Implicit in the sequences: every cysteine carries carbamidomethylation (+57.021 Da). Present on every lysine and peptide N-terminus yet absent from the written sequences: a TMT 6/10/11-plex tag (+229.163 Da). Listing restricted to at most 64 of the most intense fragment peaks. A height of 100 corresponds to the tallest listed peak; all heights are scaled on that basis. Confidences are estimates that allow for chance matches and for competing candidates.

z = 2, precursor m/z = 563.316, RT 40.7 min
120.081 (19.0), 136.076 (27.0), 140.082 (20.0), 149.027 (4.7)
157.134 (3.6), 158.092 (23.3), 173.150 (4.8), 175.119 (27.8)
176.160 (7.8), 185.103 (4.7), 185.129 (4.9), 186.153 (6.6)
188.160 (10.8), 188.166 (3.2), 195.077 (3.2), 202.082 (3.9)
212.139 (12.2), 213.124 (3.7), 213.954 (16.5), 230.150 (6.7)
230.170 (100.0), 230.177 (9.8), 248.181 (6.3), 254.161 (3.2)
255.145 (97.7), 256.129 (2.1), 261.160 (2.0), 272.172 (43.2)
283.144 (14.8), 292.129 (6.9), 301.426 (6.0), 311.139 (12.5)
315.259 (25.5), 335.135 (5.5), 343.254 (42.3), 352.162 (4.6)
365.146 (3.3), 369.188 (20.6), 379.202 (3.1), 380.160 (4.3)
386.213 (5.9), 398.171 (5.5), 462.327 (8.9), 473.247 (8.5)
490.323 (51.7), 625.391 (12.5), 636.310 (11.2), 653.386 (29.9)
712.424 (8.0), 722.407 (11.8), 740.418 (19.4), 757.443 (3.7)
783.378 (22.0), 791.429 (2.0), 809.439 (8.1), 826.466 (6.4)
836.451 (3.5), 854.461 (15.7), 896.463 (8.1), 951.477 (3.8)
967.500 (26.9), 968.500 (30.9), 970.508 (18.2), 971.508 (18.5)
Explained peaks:
y(1) +R: 175.12
y(2) +P: 272.17
y(3) +N: 386.21
y(4) +S: 473.25
y(5) +Y: 636.31
y(6) +F: 783.38
b(1) +L: 343.25
b(2) +F: 490.32
b(3) +Y: 653.39
b(4) +S: 740.42
b(5) +N: 854.46
y(1)-NH3: 158.09
y(2)-H2O: 254.16
y(2)-NH3: 255.15
y(3)-NH3: 369.19
b(4)-H2O: 722.41
b(5)-H2O: 836.45
a(1): 315.26
a(2): 462.33
a(3): 625.39
a(4): 712.42
a(5): 826.47
internal-SN: 202.08
internal-FY-CO: 283.14
internal-FY: 311.14
internal-YSN: 365.15
internal-FYS-H2O: 380.16
internal-FYS: 398.17
imm(F): 120.08
imm(Y): 136.08
whole tag: 230.17
Candidate: LFYSNPR [99%]
Modifications: only the fixed ones | Monoisotopic mass: 1124.6181 Da | Intensity explained: 71% | Protein: Cyclin-dependent kinase-like 5 (Cdkl5, Q3UTQ8) | Species: Mus musculus | Measured neutral mass: 1124.617 Da | Residues the ladder does not order: none

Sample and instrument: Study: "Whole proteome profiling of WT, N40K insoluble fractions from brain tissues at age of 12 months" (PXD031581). The sample was obtained from Mus musculus. Sample conditions: run type: fraction series; material: hippocampus; time: 12 months of age; extract: RIPA-insoluble fraction (8 M urea, 2% SDS); tmt mix: wild type and N40K transgenic; fraction: 30. The proteins underwent trypsin digestion. Data were collected with HCD fragmentation on Q Exactive HF.